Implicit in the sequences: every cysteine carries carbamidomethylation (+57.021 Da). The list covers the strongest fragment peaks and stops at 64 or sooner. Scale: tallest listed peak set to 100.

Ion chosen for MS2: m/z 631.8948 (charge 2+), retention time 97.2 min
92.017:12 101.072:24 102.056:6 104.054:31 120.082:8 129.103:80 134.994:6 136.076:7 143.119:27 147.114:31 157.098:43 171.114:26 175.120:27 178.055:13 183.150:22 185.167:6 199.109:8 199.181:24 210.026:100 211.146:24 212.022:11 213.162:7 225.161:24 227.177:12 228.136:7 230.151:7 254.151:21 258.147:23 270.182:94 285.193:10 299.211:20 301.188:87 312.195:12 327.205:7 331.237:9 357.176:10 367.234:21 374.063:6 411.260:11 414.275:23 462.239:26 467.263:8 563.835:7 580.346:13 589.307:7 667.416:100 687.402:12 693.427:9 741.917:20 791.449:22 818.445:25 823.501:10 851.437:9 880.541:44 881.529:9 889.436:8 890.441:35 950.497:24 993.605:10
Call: GVLLGGVPGVLPGK [confident]
Elemental formula: C59H103N15O15; Explained intensity: 44%; Neutral mass: 1261.775 Da; Order taken from the database: G1-V2, G6-V7, G9-V10, P12-G13
What each peak is: y7 = 667.416, b3 = 270.182, y3 = 301.188, a2 = 129.103, y10 = 880.541, b2 = 157.098, y1 = 147.114, y4 = 414.275, internal PGVL = 367.234, internal GVP = 254.151, y11 = 993.605, y9 = 823.501, b8 = 693.427, internal LGGV = 327.205, internal LGG = 228.136

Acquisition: Proteins were cut into peptides with trypsin. The experiment used Q Exactive as its mass spectrometer.